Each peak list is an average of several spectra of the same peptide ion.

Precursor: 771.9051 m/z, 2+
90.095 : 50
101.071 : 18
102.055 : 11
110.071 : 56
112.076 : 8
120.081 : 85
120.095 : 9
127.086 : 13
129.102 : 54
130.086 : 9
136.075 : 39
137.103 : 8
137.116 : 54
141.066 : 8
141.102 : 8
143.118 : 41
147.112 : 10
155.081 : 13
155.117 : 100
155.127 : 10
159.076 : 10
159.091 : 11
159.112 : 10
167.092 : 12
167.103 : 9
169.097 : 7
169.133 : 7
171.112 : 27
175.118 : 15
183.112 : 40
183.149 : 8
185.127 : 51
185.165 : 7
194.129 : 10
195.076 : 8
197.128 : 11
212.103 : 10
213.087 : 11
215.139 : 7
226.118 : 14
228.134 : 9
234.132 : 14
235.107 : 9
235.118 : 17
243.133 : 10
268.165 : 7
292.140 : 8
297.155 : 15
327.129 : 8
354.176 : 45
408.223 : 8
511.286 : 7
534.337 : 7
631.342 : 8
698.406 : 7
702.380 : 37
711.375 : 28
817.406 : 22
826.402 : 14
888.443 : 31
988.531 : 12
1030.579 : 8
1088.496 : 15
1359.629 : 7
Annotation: y1 = 185.127 | y5 = 631.342 | y6 = 702.380 | y7 = 817.406 | y8 = 888.443 | b2 = 171.112 | a2 = 143.118 | immonium E = 102.055 | immonium F = 120.081
Candidate: AVFSNK(+8.01)ADAFGLER(+10.01) [0.90]
Mods: a heavy SILAC label on K6 and a heavy SILAC label on R14 | Elemental formula: C56[13C]12H105N13[15N]6O21 | Theoretical neutral mass: 1541.7957 Da | Share of listed intensity explained: 25% | Bonds covered: 6 of 13

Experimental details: This sample is of Escherichia coli origin. Dissociation method: HCD.